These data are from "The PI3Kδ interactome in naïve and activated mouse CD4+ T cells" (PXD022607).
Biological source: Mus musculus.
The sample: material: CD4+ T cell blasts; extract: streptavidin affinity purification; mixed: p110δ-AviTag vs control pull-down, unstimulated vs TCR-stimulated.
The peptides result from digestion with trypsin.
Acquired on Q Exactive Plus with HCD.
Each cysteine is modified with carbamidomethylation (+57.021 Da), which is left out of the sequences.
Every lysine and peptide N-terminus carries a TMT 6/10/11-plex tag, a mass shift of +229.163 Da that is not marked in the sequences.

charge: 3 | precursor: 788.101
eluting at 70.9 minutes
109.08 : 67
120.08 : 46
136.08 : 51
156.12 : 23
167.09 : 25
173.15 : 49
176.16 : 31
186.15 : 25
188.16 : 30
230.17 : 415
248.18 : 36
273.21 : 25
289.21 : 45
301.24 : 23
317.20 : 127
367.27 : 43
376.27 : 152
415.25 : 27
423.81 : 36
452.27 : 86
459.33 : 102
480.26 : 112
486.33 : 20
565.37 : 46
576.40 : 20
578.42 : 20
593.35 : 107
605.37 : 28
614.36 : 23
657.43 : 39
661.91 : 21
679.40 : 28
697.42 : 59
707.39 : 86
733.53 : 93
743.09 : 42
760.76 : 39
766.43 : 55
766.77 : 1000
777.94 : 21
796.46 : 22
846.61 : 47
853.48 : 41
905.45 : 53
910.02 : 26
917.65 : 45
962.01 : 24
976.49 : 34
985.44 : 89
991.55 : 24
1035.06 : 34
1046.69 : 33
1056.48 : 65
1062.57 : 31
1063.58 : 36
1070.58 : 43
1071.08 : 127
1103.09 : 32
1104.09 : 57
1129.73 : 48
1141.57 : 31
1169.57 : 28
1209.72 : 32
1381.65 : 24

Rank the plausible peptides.
- SYLNM(ox)DAIM(diox)EAIKK (90%)

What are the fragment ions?
136.08: immonium Y; 230.17: whole tag; 289.21: a1; 317.20: b1; 367.27: y2^2+; 376.27: y1; 423.81: y3^2+; 452.27: a2; 459.33: y4^2+; 480.26: b2; 593.35: b3; 605.37: y6^2+; 661.91: y7^2+; 679.40: a4; 697.42: y8^2+; 707.39: b4; 733.53: y2; 766.77: precursor-64^3+; 846.61: y3; 905.45: b6-64; 917.65: y4; 976.49: b7-64; 1046.69: y5; 1209.72: y6; 1381.65: b10-64

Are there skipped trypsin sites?
1, C-terminal to K13.

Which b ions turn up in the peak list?
b1, b2, b3 and b4.

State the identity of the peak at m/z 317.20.
The m/z 317.20 peak is b1, meaning the first residue (S), charge 1+.